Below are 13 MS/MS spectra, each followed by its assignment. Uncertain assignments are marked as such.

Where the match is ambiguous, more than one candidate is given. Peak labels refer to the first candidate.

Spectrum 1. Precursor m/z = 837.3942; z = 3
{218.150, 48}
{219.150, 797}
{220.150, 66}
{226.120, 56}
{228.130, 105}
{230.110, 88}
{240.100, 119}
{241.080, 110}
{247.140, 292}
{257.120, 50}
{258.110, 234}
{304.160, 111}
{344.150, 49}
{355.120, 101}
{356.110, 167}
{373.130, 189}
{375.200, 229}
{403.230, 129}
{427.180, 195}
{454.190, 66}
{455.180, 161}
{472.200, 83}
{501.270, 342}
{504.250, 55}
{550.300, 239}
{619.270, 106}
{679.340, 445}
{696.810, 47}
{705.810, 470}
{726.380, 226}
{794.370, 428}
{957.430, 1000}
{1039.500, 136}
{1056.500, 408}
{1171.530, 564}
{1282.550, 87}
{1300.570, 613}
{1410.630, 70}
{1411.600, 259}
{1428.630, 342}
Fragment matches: 501.270 y5 | 726.380 y7 | 1039.500 y10 | 218.150 y2
Interpretation: ELEQQMQQILDDPSEPQPGEAK (prob. 60%)

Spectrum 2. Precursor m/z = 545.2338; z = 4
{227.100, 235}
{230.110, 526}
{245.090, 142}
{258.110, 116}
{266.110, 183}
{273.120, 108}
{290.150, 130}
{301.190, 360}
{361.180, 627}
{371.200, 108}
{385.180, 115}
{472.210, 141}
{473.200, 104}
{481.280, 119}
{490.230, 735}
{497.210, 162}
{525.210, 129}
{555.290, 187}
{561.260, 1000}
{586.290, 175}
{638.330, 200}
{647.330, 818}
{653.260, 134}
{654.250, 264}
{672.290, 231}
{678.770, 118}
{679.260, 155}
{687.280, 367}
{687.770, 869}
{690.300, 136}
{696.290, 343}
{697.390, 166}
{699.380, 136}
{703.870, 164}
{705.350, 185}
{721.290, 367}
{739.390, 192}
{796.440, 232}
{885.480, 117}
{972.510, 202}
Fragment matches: 561.260 y5 | 687.770 b12-NH3^2 | 490.230 y4 | 361.180 y3 | 230.110 a2 | 687.280 b12-H2O^2 | 696.290 b12^2 | 654.250 b5-NH3 | 672.290 y6-H2O | 472.210 y4-H2O | 690.300 y6 | 653.260 b5-H2O | 290.150 y2 | 525.210 b4-NH3 | 258.110 b2 | 385.180 y7-H2O^2 | 273.120 y2-NH3 | 473.200 y4-NH3
Interpretation: QEFHEPGHQEGDPEAEADR (prob. 90%)

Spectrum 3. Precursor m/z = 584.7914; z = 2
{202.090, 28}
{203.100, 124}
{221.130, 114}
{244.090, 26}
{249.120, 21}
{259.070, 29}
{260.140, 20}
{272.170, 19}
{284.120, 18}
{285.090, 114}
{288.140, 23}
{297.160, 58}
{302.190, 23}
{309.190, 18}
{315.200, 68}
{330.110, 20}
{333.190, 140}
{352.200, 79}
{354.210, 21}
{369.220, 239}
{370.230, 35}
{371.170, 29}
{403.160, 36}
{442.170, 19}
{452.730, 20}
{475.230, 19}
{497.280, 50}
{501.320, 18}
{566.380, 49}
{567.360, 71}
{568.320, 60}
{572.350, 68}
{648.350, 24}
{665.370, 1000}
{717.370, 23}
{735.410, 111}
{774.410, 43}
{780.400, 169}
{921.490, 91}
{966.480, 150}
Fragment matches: 665.370 y6 | 369.220 y3 | 780.400 y7 | 966.480 y8 | 333.190 y6^2 | 203.100 b2 | 352.200 y3-NH3 | 568.320 y5 | 497.280 y4 | 403.160 internal-TWD | 371.170 b3-H2O | 648.350 y6-NH3 | 475.230 y8-NH3^2 | 272.170 y2
Interpretation: TTWDPAQPPR (prob. 99%)

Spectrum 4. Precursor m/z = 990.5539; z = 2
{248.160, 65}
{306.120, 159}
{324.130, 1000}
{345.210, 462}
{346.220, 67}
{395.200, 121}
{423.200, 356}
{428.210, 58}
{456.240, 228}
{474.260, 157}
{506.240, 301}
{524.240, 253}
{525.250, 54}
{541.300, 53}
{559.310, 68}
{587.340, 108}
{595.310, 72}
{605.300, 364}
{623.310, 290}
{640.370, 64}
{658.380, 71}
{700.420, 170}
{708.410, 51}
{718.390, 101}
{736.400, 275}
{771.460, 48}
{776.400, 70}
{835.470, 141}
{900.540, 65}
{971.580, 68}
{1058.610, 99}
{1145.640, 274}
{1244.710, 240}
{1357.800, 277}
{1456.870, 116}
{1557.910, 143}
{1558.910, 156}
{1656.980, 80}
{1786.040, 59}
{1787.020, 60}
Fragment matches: 324.130 b3 | 345.210 y3 | 605.300 b6-H2O | 423.200 b4 | 506.240 b5-H2O | 623.310 b6 | 1357.800 y13 | 736.400 b7 | 1145.640 y11 | 524.240 b5 | 1244.710 y12 | 456.240 y4-H2O | 700.420 y6 | 306.120 b3-H2O | 474.260 y4 | 1558.910 y15 13C | 1557.910 y15 | 835.470 b8 | 1456.870 y14 | 587.340 y5 | 718.390 b7-H2O | 1058.610 y10 | 1656.980 y16 | 971.580 y9 | 900.540 y8 | 248.160 y2 | 1786.040 y17
Interpretation: GHEVTVLVSSASILIEPTK (prob. 99%)

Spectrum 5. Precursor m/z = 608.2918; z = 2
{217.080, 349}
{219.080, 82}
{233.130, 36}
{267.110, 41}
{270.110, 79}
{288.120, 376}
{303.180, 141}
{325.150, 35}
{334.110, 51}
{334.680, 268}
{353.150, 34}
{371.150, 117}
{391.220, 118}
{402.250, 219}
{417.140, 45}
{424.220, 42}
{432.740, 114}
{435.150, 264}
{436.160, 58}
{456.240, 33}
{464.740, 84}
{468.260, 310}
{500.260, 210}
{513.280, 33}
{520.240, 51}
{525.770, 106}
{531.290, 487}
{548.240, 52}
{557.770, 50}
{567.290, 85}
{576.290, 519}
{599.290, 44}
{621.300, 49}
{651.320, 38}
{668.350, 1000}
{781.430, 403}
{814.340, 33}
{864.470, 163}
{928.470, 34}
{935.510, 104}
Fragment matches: 668.350 y6 | 781.430 y7 | 288.120 b3 | 217.080 b2 | 468.260 y9-CH4SO^2 | 334.680 y6^2 | 435.150 b4 | 500.260 y9^2 | 864.470 y8-CH4SO | 391.220 y7^2 | 432.740 y8-CH4SO^2 | 935.510 y9-CH4SO | 464.740 y8^2 | 219.080 internal-AM[Oxidation] | 270.110 b3-H2O | 548.240 b5 | 417.140 b4-H2O | 599.290 prec-H2O^2 | 651.320 y6-NH3 | 928.470 y8
Interpretation: ESAM[Oxidation]LGAHLDR (prob. 85%)

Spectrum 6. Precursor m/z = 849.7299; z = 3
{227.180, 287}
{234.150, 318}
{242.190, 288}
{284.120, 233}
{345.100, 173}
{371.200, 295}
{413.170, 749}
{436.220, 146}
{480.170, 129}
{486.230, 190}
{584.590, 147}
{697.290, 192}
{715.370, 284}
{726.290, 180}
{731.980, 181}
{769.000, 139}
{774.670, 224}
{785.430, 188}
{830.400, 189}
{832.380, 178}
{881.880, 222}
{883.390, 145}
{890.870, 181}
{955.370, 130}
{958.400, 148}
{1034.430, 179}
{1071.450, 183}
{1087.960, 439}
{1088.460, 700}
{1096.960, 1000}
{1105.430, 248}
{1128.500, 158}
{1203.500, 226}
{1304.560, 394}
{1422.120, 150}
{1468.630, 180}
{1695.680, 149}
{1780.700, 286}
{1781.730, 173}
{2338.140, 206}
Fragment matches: 1096.960 y19^2 | 1088.460 y19-NH3^2 | 1087.960 y19-H2O^2 | 1304.560 y11 | 371.200 y3 | 715.370 y6 | 1203.500 y10 | 881.880 y15-H2O^2 | 486.230 y4 | 830.400 y7 | 1071.450 y9-NH3 | 890.870 y15^2
Interpretation: LLKPGEEPSEYTDEEDTKDHSK (prob. 90%)

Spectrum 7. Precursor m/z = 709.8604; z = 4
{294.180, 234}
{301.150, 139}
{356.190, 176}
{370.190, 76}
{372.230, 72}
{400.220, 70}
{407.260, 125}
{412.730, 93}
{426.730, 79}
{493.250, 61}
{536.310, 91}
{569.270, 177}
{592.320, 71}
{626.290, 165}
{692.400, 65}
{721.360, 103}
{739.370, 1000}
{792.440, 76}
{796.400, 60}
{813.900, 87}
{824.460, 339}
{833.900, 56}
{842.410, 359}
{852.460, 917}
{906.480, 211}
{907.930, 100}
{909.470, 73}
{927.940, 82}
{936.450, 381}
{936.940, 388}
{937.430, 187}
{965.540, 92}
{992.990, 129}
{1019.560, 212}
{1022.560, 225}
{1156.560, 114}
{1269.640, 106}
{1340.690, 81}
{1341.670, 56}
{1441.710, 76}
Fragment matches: 936.450 y17^2 | 842.410 b16-H2O^2 | 1022.560 b10 | 1156.560 b22^2 | 907.930 y16^2 | 965.540 b9 | 927.940 y17-NH3^2
Interpretation: GLLEALDPRGSWMGAM[Oxidation]SPEALLHRGR (prob. 30%); or GLLEALDPRGSWM[Oxidation]GAMSPEALLHRGR (prob. 30%)
The doubt is over which residue is modified.

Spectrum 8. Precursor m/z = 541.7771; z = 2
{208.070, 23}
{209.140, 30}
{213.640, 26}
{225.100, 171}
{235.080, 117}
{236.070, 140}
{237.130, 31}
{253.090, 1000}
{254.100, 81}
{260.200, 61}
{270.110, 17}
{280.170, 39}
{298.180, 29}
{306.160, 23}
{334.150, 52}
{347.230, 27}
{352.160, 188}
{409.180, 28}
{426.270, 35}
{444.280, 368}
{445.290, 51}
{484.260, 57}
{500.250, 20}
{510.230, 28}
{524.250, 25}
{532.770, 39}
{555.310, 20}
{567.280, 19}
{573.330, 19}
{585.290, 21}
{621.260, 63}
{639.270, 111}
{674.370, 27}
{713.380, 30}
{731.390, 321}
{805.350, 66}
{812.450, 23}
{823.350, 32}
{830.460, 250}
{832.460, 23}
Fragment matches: 253.090 b2 | 444.280 y4 | 731.390 y7 | 830.460 y8 | 352.160 b3 | 225.100 a2 | 235.080 b2-H2O | 639.270 b6 | 805.350 b8-H2O | 621.260 b6-H2O | 260.200 y2 | 484.260 y9^2 | 334.150 b3-H2O | 532.770 prec-H2O^2 | 426.270 y4-H2O | 823.350 b8 | 713.380 y7-H2O | 409.180 b4 | 510.230 b5 | 347.230 y3 | 674.370 y6 | 812.450 y8-H2O | 555.310 y5-H2O | 573.330 y5
Interpretation: DHVGTEPSIK (prob. 99%)

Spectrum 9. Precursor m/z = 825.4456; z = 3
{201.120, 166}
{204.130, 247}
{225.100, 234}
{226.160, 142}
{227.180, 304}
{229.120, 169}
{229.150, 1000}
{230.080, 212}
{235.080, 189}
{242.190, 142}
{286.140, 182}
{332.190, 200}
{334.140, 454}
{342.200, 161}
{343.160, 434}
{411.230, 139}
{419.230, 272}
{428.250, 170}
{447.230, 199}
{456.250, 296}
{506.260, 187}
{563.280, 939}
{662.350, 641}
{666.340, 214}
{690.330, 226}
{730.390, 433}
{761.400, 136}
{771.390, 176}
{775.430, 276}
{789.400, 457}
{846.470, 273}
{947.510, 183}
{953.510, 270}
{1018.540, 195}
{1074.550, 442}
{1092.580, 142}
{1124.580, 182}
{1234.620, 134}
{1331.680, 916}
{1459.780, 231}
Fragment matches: 563.280 y7 | 1331.680 y15 | 662.350 y8 | 343.160 internal-LDN | 730.390 y16^2 | 456.250 b4 | 775.430 y9 | 846.470 y10 | 419.230 y5 | 953.510 y20^2 | 1459.780 y16 | 666.340 y15^2 | 332.190 y4 | 447.230 internal-LSM[Oxidation]V | 506.260 y6 | 947.510 y11 | 1124.580 y23^2 | 428.250 a4 | 229.120 internal-LD | 342.200 b3 | 1092.580 y23-CH4SO^2 | 1234.620 y14
Interpretation: ILDNLSM[Oxidation]VIKPGETTALVGSSGAGK (prob. 99%)

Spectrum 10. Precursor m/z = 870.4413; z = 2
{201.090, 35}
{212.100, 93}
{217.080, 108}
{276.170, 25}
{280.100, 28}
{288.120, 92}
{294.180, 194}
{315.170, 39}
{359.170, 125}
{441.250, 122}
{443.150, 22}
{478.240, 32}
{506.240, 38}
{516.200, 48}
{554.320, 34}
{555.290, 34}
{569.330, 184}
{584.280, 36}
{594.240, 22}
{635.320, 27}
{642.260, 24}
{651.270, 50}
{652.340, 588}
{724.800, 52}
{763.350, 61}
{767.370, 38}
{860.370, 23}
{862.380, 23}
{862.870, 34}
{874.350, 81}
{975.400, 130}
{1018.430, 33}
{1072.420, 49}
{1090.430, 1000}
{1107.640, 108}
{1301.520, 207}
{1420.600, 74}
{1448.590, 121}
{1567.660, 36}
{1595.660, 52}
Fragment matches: 569.330 y5 | 1107.640 y10 | 288.120 b3 | 201.090 b2 | 554.320 y10^2
Interpretation: AESSEEPALEKPPLDK (prob. 90%)

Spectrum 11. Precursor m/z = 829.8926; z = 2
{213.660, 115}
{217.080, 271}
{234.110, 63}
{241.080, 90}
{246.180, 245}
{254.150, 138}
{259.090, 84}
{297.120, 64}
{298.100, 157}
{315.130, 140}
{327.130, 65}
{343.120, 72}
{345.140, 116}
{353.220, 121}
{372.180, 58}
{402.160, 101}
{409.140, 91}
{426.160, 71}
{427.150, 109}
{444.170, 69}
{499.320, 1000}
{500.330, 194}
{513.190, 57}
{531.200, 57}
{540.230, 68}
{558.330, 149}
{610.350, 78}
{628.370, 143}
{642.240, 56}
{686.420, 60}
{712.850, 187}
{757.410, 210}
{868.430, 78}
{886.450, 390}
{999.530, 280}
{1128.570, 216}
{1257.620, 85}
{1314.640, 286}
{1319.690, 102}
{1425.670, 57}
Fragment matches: 499.320 y5 | 886.450 y8 | 1314.640 y12 | 999.530 y9 | 217.080 b2 | 246.180 y2 | 1128.570 y10 | 757.410 y7 | 712.850 y13-H2O^2 | 628.370 y6 | 315.130 internal-EQG | 254.150 internal-PGV | 345.140 b3 | 402.160 b4 | 241.080 internal-EE-H2O | 1257.620 y11 | 259.090 internal-EE | 610.350 y6-H2O | 868.430 y8-H2O | 444.170 internal-EQGE | 327.130 b3-H2O | 297.120 internal-EQG-H2O | 531.200 b5 | 513.190 b5-H2O | 1425.670 y13-NH3 | 642.240 b6-H2O
Interpretation: SEQGEELEEEPGVVK (prob. 99%)

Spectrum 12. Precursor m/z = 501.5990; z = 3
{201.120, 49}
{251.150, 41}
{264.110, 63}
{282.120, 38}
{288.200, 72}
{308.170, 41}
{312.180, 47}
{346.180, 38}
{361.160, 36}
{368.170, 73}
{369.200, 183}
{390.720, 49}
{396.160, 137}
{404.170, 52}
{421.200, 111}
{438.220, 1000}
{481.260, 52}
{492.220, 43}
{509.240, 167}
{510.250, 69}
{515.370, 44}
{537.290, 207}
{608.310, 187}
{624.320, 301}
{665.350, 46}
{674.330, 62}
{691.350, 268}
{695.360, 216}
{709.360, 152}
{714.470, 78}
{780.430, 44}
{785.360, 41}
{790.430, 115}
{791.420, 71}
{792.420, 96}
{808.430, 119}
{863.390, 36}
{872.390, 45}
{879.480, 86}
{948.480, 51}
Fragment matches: 624.320 b5 | 695.360 b6 | 808.430 b7 | 790.430 b7-H2O | 879.480 y7 | 791.420 y6-NH3 | 251.150 b2
Interpretation: HLMELALQQTYR (prob. 90%)

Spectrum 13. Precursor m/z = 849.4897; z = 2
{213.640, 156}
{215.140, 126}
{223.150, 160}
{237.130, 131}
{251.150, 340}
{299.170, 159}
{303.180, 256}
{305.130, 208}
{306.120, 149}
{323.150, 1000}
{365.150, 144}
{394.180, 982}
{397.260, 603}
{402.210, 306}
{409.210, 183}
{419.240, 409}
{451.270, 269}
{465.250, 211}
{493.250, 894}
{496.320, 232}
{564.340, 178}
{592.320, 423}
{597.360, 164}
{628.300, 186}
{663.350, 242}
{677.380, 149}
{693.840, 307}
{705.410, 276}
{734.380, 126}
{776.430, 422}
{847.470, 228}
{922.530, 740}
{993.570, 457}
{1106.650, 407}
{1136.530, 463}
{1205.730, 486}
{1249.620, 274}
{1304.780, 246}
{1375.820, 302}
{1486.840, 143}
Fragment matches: 323.150 b3 | 394.180 b4 | 493.250 b5 | 922.530 y8 | 397.260 y3 | 1205.730 y11 | 993.570 y9 | 592.320 b6 | 776.430 b8 | 1106.650 y10 | 251.150 internal-HI | 1375.820 y13 | 705.410 b7 | 1304.780 y12 | 496.320 y4 | 305.130 b3-H2O | 597.360 y5 | 299.170 internal-QAV | 306.120 b3-NH3 | 1486.840 y14-NH3
Interpretation: GHQAVVLAPEVTVHIK (prob. 99%)

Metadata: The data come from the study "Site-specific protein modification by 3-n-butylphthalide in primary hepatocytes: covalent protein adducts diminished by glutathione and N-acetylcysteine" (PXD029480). Origin (species): Rattus norvegicus. The study compares the hepatotoxicity of 3-n-butylphthalide and its major metabolites in primary human and rat hepatocytes, and maps covalent protein adducts formed by the reactive metabolite 3-OH-NBP. It also tests whether glutathione or N-acetylcysteine reduces these adducts. The single deposited run appears to be a control sample from rat hepatocytes. The enzyme used for digestion was trypsin. The instrument used was Q Exactive HF-X.